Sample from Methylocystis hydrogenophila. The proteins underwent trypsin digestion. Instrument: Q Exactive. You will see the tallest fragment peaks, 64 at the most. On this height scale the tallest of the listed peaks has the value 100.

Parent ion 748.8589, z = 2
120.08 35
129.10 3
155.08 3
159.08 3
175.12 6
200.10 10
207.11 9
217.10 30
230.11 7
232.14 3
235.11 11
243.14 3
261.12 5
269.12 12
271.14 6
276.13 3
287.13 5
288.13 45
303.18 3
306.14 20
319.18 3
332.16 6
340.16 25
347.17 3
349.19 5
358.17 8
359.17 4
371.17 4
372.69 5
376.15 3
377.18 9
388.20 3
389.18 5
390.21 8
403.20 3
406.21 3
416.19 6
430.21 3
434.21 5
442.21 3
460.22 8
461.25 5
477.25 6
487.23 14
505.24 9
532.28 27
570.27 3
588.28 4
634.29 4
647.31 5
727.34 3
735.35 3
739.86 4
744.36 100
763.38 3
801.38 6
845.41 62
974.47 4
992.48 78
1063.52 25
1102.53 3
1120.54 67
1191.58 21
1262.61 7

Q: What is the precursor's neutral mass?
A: From (m/z − 1.00728) × 2 we get 1495.703 Da.

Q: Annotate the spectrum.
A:
imm F	120.08
SA internal	159.08
y1	175.12
AAG internal	200.10
a2	207.11
b2-H2O	217.10
SAA internal	230.11
y2	232.14
b2	235.11
AAGA internal	271.14
GAF internal	276.13
SAAG internal	287.13
b3-H2O	288.13
y3	303.18
b3	306.14
AGAF internal	347.17
a4	349.19
b4-H2O	359.17
y8^2	372.69
b4	377.18
y4	390.21
a5	406.21
b5-H2O	416.19
b5	434.21
y5	461.25
a6	477.25
b6-H2O	487.23
b6	505.24
y6	532.28
b7-H2O	634.29
y7	647.31
y8-NH3	727.34
b8-H2O	735.35
precursor-H2O^2	739.86
y8	744.36
y9	845.41
y10-H2O	974.47
y10	992.48
y11	1063.52
y12-H2O	1102.53
y12	1120.54
y13	1191.58
y14	1262.61

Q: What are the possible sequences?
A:
1) FSAAGAFTPDAASAGR (99%)

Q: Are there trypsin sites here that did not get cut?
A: No site was missed.

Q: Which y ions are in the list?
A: y1, y2, y3, y4, y5, y6, y7, y8, y9, y10, y11, y12, y13 and y14.

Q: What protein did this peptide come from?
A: Aminopeptidase N (pepN, A0ABX6EIG8, Methylocystis rosea), residues 670 to 685; the same sequence is also encoded elsewhere (other genes: 1).

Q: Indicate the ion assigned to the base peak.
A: What appears at m/z 744.36 is y8, namely the last 8 residues (PDAASAGR), charge 1+.